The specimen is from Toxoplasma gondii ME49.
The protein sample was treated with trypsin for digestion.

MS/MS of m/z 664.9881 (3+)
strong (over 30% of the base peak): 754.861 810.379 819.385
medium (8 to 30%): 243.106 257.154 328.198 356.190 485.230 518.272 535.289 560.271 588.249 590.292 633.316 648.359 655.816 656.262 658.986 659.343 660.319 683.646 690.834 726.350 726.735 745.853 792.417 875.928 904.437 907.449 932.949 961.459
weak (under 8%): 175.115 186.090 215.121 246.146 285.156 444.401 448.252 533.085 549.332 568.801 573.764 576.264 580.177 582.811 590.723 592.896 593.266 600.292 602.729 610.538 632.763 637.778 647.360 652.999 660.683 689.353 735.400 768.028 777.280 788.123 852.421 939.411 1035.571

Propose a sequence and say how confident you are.
AGGGLEGADTEKDGSLSSSVR 99%

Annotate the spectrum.
186.090,b3
243.106,b4
285.156,int(GGGL)
328.198,a5
356.190,b5
448.252,y4
485.230,b6
518.272,y10^2
535.289,y5
633.316,y12^2
648.359,y6
658.986,prec-H2O^3
690.834,y13^2
726.350,y14^2
735.400,y7
745.853,y15-H2O^2
754.861,y15^2
792.417,y8
810.379,y16-H2O^2
819.385,y16^2
875.928,y17^2
904.437,y18^2
907.449,y9
932.949,y19^2
961.459,y20^2

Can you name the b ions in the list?
b3, b4, b5 and b6.